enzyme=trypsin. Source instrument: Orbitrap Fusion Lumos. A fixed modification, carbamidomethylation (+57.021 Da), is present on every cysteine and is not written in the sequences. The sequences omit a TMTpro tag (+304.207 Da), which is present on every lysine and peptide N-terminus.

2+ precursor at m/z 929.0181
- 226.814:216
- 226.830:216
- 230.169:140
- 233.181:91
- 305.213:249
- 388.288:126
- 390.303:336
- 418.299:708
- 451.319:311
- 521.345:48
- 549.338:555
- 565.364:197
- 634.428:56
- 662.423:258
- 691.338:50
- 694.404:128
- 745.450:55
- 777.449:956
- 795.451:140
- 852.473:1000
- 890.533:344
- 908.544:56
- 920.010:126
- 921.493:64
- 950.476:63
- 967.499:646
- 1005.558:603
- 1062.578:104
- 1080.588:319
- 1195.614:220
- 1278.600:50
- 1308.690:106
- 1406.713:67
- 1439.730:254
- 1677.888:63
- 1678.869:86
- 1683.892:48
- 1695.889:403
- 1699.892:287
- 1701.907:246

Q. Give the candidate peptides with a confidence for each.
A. IMIDLDGTENK 0.99

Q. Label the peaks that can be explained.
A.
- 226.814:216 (?)
- 226.830:216 (?)
- 230.169:140 (?)
- 233.181:91 (?)
- 305.213:249 (cleaved tag)
- 388.288:126 (?)
- 390.303:336 (a(1))
- 418.299:708 (b(1))
- 451.319:311 (y(1))
- 521.345:48 (a(2))
- 549.338:555 (b(2))
- 565.364:197 (y(2))
- 634.428:56 (a(3))
- 662.423:258 (b(3))
- 691.338:50 (?)
- 694.404:128 (y(3))
- 745.450:55 (?)
- 777.449:956 (b(4))
- 795.451:140 (y(4))
- 852.473:1000 (y(5))
- 890.533:344 (b(5))
- 908.544:56 (?)
- 920.010:126 (p-H2O²⁺)
- 921.493:64 (?)
- 950.476:63 (y(6)-NH3)
- 967.499:646 (y(6))
- 1005.558:603 (b(6))
- 1062.578:104 (b(7))
- 1080.588:319 (y(7))
- 1195.614:220 (y(8))
- 1278.600:50 (?)
- 1308.690:106 (y(9))
- 1406.713:67 (b(10))
- 1439.730:254 (y(10))
- 1677.888:63 (?)
- 1678.869:86 (?)
- 1683.892:48 (?)
- 1695.889:403 (?)
- 1699.892:287 (?)
- 1701.907:246 (?)

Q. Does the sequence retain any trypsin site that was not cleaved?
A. It has none.

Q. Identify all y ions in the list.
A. y1, y2, y3, y4, y5, y6, y7, y8, y9 and y10.